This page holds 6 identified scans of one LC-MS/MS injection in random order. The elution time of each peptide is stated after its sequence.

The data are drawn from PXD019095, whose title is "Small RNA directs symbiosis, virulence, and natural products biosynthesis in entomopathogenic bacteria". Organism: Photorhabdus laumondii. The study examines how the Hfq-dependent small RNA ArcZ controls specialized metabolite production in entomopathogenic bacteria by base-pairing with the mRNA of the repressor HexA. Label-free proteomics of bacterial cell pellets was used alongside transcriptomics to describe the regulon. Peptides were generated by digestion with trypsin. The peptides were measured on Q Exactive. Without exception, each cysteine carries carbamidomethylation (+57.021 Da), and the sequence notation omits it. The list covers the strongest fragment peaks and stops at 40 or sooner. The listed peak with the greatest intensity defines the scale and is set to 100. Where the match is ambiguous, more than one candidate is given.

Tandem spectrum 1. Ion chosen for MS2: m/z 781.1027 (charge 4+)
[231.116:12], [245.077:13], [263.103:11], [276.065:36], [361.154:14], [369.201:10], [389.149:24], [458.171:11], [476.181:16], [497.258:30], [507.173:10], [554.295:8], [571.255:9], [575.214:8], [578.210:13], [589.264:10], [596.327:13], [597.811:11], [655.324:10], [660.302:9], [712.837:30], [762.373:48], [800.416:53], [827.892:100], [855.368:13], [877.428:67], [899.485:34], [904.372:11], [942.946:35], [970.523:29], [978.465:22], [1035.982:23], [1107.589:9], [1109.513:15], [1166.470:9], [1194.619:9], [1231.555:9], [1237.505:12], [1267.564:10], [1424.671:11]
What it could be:
* SICDLADEFDAMVMVDDSHAVGFVGAHGR, probability 0.99
Identified fragments:
[231.116:12] = int MV, [245.077:13] = int DE, [263.103:11] = int FD, [276.065:36] = int CD, [361.154:14] = b3, [369.201:10] = y3, [389.149:24] = int ICD, [458.171:11] = b4-H2O, [476.181:16] = b4, [497.258:30] = y5, [507.173:10] = int DEFD, [554.295:8] = y11 2+, [571.255:9] = b5-H2O, [575.214:8] = none, [578.210:13] = none, [589.264:10] = b5, [596.327:13] = y6, [597.811:11] = y12 2+, [655.324:10] = y13 2+, [660.302:9] = b6, [712.837:30] = y14 2+, [762.373:48] = y15 2+, [800.416:53] = y8, [827.892:100] = y16 2+, [855.368:13] = none, [877.428:67] = y17 2+, [899.485:34] = y9, [904.372:11] = b8, [942.946:35] = y18 2+, [970.523:29] = y10, [978.465:22] = y19 2+, [1035.982:23] = y20 2+, [1107.589:9] = y11, [1109.513:15] = y21 2+, [1166.470:9] = b10, [1194.619:9] = y12, [1231.555:9] = y23 2+, [1237.505:12] = b11, [1267.564:10] = none, [1424.671:11] = y14
RT: 72.1 min

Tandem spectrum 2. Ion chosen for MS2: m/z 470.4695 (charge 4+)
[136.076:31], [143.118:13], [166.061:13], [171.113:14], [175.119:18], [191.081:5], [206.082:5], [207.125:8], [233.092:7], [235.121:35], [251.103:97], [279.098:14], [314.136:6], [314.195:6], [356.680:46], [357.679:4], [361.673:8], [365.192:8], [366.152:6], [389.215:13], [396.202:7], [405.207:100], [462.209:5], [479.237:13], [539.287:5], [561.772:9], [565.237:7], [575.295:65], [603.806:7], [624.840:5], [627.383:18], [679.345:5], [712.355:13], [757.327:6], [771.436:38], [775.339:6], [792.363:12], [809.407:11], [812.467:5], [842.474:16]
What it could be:
* DYLNHNPTDPHWVDR, probability 0.99
Identified fragments:
[136.076:31] = immonium Y, [143.118:13] = none, [166.061:13] = none, [171.113:14] = none, [175.119:18] = y1, [191.081:5] = none, [206.082:5] = none, [207.125:8] = int PH-CO, [233.092:7] = none, [235.121:35] = int PH, [251.103:97] = a2, [279.098:14] = b2, [314.136:6] = int PTD, [314.195:6] = none, [356.680:46] = y5 2+, [357.679:4] = none, [361.673:8] = none, [365.192:8] = int LNH, [366.152:6] = int NHN, [389.215:13] = y3, [396.202:7] = y6-H2O 2+, [405.207:100] = y6 2+, [462.209:5] = none, [479.237:13] = int LNHN, [539.287:5] = none, [561.772:9] = y9 2+, [565.237:7] = none, [575.295:65] = y4, [603.806:7] = none, [624.840:5] = none, [627.383:18] = none, [679.345:5] = none, [712.355:13] = y5, [757.327:6] = b6, [771.436:38] = none, [775.339:6] = none, [792.363:12] = none, [809.407:11] = y6, [812.467:5] = none, [842.474:16] = none
RT: 28.4 min

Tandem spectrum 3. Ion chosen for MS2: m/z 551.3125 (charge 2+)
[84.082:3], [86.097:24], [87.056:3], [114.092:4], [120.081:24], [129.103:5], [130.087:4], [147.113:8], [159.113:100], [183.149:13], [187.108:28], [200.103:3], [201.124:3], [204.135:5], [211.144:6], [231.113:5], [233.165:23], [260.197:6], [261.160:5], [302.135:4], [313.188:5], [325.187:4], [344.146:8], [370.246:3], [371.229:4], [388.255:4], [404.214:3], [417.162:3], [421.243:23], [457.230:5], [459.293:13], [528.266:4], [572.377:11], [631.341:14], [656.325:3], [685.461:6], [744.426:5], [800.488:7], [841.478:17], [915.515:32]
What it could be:
* SVDDLLAQIK, probability 0.99
Identified fragments:
[84.082:3] = immonium K-NH3, [86.097:24] = immonium L/I, [87.056:3] = none, [114.092:4] = none, [120.081:24] = none, [129.103:5] = y1-H2O, [130.087:4] = y1-NH3, [147.113:8] = y1, [159.113:100] = a2, [183.149:13] = none, [187.108:28] = b2, [200.103:3] = int AQ, [201.124:3] = none, [204.135:5] = none, [211.144:6] = none, [231.113:5] = none, [233.165:23] = none, [260.197:6] = y2, [261.160:5] = none, [302.135:4] = b3, [313.188:5] = int LAQ, [325.187:4] = none, [344.146:8] = int DDL, [370.246:3] = y3-H2O, [371.229:4] = y3-NH3, [388.255:4] = y3, [404.214:3] = none, [417.162:3] = b4, [421.243:23] = none, [457.230:5] = int DDLL, [459.293:13] = y4, [528.266:4] = none, [572.377:11] = y5, [631.341:14] = none, [656.325:3] = none, [685.461:6] = y6, [744.426:5] = none, [800.488:7] = y7, [841.478:17] = none, [915.515:32] = y8
RT: 50.8 min

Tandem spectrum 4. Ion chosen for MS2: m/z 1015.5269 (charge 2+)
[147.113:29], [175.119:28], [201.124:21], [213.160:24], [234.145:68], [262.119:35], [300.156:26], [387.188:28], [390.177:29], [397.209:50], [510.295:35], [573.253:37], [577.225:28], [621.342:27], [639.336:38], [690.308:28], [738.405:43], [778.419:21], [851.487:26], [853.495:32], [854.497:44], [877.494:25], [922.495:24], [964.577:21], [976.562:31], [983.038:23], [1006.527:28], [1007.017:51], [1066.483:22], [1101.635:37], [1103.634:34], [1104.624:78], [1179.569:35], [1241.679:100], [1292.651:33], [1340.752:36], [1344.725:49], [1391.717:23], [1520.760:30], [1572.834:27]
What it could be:
* ADLSADINEHLIVELYSK, probability 0.99
Identified fragments:
[147.113:29] = y1, [175.119:28] = none, [201.124:21] = int LS, [213.160:24] = int IV, [234.145:68] = y2, [262.119:35] = none, [300.156:26] = b3, [387.188:28] = b4, [390.177:29] = none, [397.209:50] = y3, [510.295:35] = y4, [573.253:37] = b6, [577.225:28] = none, [621.342:27] = none, [639.336:38] = y5, [690.308:28] = none, [738.405:43] = y6, [778.419:21] = none, [851.487:26] = y7, [853.495:32] = none, [854.497:44] = none, [877.494:25] = none, [922.495:24] = y16 2+, [964.577:21] = y8, [976.562:31] = none, [983.038:23] = none, [1006.527:28] = parent-H2O 2+, [1007.017:51] = parent-NH3 2+, [1066.483:22] = b10, [1101.635:37] = y9, [1103.634:34] = none, [1104.624:78] = none, [1179.569:35] = b11, [1241.679:100] = none, [1292.651:33] = b12, [1340.752:36] = none, [1344.725:49] = y11, [1391.717:23] = b13, [1520.760:30] = b14, [1572.834:27] = y13
Probable second peptide in the scan: DFNEALVHQVVVAYAAGAR, charge 2, m/z 1015.53; its peaks: y1 (175.119); b5 (577.225); b6 (690.308); y8 (778.419); y9 (877.494); y10 (976.562); y11 (1104.624); y12 (1241.679); y13 (1340.752)
RT: 64.0 min

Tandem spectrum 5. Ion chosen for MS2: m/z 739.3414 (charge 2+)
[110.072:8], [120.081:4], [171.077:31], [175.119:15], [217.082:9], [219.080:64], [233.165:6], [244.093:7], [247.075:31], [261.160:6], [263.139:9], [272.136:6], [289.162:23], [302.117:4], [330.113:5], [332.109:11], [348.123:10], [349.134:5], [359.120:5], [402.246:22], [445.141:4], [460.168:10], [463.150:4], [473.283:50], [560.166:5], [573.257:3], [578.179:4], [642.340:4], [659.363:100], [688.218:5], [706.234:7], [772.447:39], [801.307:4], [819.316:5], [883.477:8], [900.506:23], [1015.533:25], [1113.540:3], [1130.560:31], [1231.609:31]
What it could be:
* DMTDDQIWALNR, probability 0.99
Identified fragments:
[110.072:8] = none, [120.081:4] = none, [171.077:31] = none, [175.119:15] = y1, [217.082:9] = int TD, [219.080:64] = a2, [233.165:6] = none, [244.093:7] = int DQ, [247.075:31] = b2, [261.160:6] = none, [263.139:9] = none, [272.136:6] = y2-NH3, [289.162:23] = y2, [302.117:4] = none, [330.113:5] = b3-H2O, [332.109:11] = int TDD, [348.123:10] = b3, [349.134:5] = none, [359.120:5] = int DDQ, [402.246:22] = y3, [445.141:4] = b4-H2O, [460.168:10] = int TDDQ, [463.150:4] = b4, [473.283:50] = y4, [560.166:5] = b5-H2O, [573.257:3] = none, [578.179:4] = b5, [642.340:4] = y5-NH3, [659.363:100] = y5, [688.218:5] = b6-H2O, [706.234:7] = b6, [772.447:39] = y6, [801.307:4] = b7-H2O, [819.316:5] = b7, [883.477:8] = y7-NH3, [900.506:23] = y7, [1015.533:25] = y8, [1113.540:3] = y9-NH3, [1130.560:31] = y9, [1231.609:31] = y10
RT: 49.0 min

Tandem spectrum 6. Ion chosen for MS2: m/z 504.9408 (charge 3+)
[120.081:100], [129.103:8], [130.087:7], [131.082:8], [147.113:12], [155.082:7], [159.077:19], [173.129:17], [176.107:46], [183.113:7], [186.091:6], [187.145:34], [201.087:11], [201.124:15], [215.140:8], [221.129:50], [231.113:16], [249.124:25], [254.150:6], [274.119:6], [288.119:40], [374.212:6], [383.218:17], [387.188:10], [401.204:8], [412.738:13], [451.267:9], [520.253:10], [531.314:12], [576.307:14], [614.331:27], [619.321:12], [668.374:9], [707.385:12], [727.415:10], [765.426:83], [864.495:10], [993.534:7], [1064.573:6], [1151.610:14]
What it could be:
* FTISAEVPHGEVVK, probability 0.99
Identified fragments:
[120.081:100] = immonium F, [129.103:8] = y1-H2O, [130.087:7] = y1-NH3, [131.082:8] = int SA-CO, [147.113:12] = y1, [155.082:7] = none, [159.077:19] = int SA, [173.129:17] = y3 2+, [176.107:46] = none, [183.113:7] = int IS-H2O, [186.091:6] = none, [187.145:34] = int TI-CO, [201.087:11] = int AE, [201.124:15] = int IS, [215.140:8] = int TI, [221.129:50] = a2, [231.113:16] = b2-H2O, [249.124:25] = b2, [254.150:6] = none, [274.119:6] = none, [288.119:40] = int SAE, [374.212:6] = y7-H2O 2+, [383.218:17] = y7 2+, [387.188:10] = int SAEV, [401.204:8] = int ISAE, [412.738:13] = none, [451.267:9] = none, [520.253:10] = int PHGEV, [531.314:12] = y5, [576.307:14] = y11 2+, [614.331:27] = none, [619.321:12] = int PHGEVV, [668.374:9] = y6, [707.385:12] = none, [727.415:10] = none, [765.426:83] = y7, [864.495:10] = y8, [993.534:7] = y9, [1064.573:6] = y10, [1151.610:14] = y11
Probable second peptide in the scan: AGGPLYLYR, charge 2, m/z 505.28; its peaks: b3 (186.091); y3 (451.267); y4 (614.331); y5 (727.415)
RT: 36.5 min